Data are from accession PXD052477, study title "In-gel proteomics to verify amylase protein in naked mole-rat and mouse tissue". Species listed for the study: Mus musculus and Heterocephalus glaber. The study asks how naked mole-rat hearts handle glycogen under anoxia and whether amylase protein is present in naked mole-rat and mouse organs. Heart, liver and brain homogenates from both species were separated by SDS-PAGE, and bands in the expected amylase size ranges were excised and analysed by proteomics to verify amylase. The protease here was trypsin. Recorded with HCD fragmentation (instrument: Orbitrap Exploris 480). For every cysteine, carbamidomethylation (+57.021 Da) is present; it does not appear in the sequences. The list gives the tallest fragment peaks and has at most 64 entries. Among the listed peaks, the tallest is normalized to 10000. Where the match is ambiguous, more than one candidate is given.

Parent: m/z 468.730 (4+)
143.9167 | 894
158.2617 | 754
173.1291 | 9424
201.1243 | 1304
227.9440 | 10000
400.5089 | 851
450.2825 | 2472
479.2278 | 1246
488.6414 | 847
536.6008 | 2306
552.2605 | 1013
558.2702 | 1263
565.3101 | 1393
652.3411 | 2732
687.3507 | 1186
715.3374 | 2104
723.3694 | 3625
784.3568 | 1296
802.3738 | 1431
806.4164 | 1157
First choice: SLERPSSSASM[+15.9949]ASDFRK
Estimated probability: 90%
Molecular formula: C76H126N24O29S; Matched intensity: 42%; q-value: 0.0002; Order taken from the database: S1-L2, E3-A9, S10-A12, F15-K17
Peak assignments:
143.9167 | 894 ?
158.2617 | 754 ?
173.1291 | 9424 a2
201.1243 | 1304 b2
227.9440 | 10000 ?
400.5089 | 851 ?
450.2825 | 2472 y3
479.2278 | 1246 y8²⁺
488.6414 | 847 ?
536.6008 | 2306 ?
552.2605 | 1013 ?
558.2702 | 1263 ?
565.3101 | 1393 y4
652.3411 | 2732 y5
687.3507 | 1186 ?
715.3374 | 2104 ?
723.3694 | 3625 ?
784.3568 | 1296 ?
802.3738 | 1431 ?
806.4164 | 1157 y7-CH4SO